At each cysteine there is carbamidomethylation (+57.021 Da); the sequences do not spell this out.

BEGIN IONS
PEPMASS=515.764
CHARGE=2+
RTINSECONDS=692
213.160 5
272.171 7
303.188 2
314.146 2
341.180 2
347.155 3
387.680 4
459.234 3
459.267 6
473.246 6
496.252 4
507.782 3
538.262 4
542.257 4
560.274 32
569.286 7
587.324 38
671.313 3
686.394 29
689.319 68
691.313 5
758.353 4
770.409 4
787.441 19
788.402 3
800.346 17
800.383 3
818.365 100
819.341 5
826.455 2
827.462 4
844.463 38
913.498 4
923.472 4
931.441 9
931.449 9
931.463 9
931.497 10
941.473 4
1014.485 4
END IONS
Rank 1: VLEESSNPR
Confidence in the match: 99%
Close rivals: none
PTMs: none
Molecular formula: C42H71N13O17
Calculated monoisotopic mass: 1029.5091 Da
Backbone bonds with an ion: 6 of 8
Organism: Caulobacter vibrioides
Residues the ladder does not order: S6-N7, P8-R9
Peak identities:
ion	m/z
b2	213.160
y2	272.171
y4	473.246
y5	560.274
y6-H2O	671.313
y6	689.319
y7-H2O	800.346
y7	818.365
y8	931.449

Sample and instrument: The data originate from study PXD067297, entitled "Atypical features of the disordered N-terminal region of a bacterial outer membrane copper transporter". Organism of origin: Caulobacter vibrioides NA1000. Sample details: strain: NA1000; medium: PYE. Digestion enzyme: trypsin. Instrument of acquisition: timsTOF Pro.